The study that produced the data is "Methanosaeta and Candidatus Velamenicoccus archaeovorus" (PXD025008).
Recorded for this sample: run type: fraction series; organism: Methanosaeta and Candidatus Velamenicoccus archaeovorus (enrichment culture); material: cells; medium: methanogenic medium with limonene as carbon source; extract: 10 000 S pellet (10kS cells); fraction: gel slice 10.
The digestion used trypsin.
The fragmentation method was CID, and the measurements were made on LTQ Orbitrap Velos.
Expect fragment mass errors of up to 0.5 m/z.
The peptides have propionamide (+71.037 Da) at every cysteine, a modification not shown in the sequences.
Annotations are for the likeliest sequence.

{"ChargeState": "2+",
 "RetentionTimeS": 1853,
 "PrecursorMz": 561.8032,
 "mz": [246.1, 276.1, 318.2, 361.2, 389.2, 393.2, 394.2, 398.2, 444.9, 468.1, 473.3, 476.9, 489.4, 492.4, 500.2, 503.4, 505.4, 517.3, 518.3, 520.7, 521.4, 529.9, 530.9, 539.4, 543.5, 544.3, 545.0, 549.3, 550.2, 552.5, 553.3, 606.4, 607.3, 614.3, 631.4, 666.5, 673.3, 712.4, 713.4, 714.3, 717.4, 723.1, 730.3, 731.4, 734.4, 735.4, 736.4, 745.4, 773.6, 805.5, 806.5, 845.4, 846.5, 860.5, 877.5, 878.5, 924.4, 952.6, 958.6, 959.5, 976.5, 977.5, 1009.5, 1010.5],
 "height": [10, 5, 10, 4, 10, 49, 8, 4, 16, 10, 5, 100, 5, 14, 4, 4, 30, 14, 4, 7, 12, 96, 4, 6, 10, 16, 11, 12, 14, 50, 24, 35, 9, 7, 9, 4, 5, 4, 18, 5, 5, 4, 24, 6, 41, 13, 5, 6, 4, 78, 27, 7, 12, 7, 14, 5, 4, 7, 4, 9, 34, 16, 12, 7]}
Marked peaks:
ion	m/z
y2 +VK	246.1
y3 +F	393.2
y4 +V	492.4
y5 +N	606.4
y6 +Q	734.4
y7 +A	805.5
y8 +M(ox)	952.6
y8++	476.9
y9 +G	1009.5
y9++	505.4
b3 +LGM(ox)	318.2
b4 +A	389.2
b5 +Q	517.3
b6 +N	631.4
b7 +V	730.3
b8 +F	877.5
b9 +V	976.5
y6-NH3	717.4
b5-NH3	500.2
b6-NH3	614.3
b7-H2O	712.4
b7-NH3	713.4
b8-NH3	860.5
b9-H2O	958.6
b9-NH3	959.5
a4	361.2
p-H2O++	552.5
y3 13C	394.2
b5 13C	518.3
y5 13C	607.3
b7-NH3 13C	714.3
b7 13C	731.4
y6 13C	735.4
y7 13C	806.5
b8 13C	878.5
b9 13C	977.5
y9 13C	1010.5
Top candidate: LGM(ox)AQNVFVK (prob. 99%)
Chemical formula: C50H83N13O14S; Theoretical neutral mass: 1121.5903 Da; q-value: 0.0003